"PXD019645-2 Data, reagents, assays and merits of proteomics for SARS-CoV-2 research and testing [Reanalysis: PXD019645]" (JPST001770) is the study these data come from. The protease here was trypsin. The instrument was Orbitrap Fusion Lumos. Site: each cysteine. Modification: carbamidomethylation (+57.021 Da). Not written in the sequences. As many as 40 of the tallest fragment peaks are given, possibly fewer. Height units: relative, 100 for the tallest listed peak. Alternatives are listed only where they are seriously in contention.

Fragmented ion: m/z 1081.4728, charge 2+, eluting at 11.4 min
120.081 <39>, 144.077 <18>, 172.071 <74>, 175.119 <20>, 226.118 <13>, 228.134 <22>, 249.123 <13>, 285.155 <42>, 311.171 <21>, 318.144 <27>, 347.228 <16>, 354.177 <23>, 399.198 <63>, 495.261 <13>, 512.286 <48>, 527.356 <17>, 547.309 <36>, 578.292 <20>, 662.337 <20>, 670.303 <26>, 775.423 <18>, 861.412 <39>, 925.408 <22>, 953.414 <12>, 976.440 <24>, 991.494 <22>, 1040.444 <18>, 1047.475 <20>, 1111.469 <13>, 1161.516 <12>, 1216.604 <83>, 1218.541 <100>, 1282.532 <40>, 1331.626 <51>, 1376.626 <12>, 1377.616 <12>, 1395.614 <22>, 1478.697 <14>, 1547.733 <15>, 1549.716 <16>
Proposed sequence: STFTDSQLGNADMEM[+15.9949]TLER
Confidence: 50%
Close rivals: STFTDSQLGNADM[+15.9949]EMTLER (prob. 40%)
Assigned peaks, assuming the first: 175.12: y1 | 925.41: y7 | 1040.44: y8 | 1111.47: y9 | 1282.53: y11 | 1395.61: y12 | 861.41: y7-CH4SO | 976.44: y8-CH4SO | 1047.48: y9-CH4SO | 1161.52: y10-CH4SO | 1218.54: y11-CH4SO | 1331.63: y12-CH4SO | 1377.62: y12-H2O | 318.14: b3-H2O | 120.08: immonium F